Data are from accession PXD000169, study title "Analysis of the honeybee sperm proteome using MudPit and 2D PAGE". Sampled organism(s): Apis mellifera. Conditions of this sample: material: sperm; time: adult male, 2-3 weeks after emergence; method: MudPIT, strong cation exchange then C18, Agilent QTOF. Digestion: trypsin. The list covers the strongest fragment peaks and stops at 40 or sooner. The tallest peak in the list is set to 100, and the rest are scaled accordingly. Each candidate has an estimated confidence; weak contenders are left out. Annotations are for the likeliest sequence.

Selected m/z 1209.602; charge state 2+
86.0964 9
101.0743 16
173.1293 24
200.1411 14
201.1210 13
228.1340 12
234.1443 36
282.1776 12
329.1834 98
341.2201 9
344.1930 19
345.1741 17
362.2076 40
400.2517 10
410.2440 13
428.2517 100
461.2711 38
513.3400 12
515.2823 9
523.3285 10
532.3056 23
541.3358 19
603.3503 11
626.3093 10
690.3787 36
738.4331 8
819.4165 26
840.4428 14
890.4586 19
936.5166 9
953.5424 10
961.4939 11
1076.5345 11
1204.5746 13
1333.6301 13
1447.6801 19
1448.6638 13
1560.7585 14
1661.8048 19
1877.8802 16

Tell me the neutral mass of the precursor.
2417.189 Da, found by subtracting 1.00728 from the m/z and multiplying the difference by 2.

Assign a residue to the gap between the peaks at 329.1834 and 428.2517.
The separation is 99.0683, consistent with valine (V) at residue mass 99.0684.

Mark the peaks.
86.10 -> immonium L/I, 101.07 -> immonium Q, 173.13 -> a2, 200.14 -> internal-QV-CO, 201.12 -> b2, 228.13 -> internal-QV, 234.14 -> y2, 329.18 -> b3, 341.22 -> internal-IQV, 344.19 -> y3-H2O, 345.17 -> y3-NH3, 362.21 -> y3, 400.25 -> a4, 410.24 -> b4-H2O, 428.25 -> b4, 461.27 -> y4, 513.34 -> a5, 515.28 -> y5-NH3, 523.33 -> b5-H2O, 532.31 -> y5, 541.34 -> b5, 603.35 -> y6, 690.38 -> y7, 819.42 -> y8, 840.44 -> b8-H2O, 890.46 -> y9, 953.54 -> b9-H2O, 961.49 -> y10, 1076.53 -> y11, 1204.57 -> y12, 1333.63 -> y13, 1447.68 -> y14, 1448.66 -> y14 isotope, 1560.76 -> y15, 1661.80 -> y16, 1877.88 -> y18

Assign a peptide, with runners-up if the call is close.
{"SIQVISETLNEQDAAESAAVQSK": "firm"}

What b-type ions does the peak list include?
b2, b3, b4 and b5.

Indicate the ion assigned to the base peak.
The ion b4 gives the peak at m/z 428.2517; it corresponds to the first 4 residues (SIQV), charge 1+.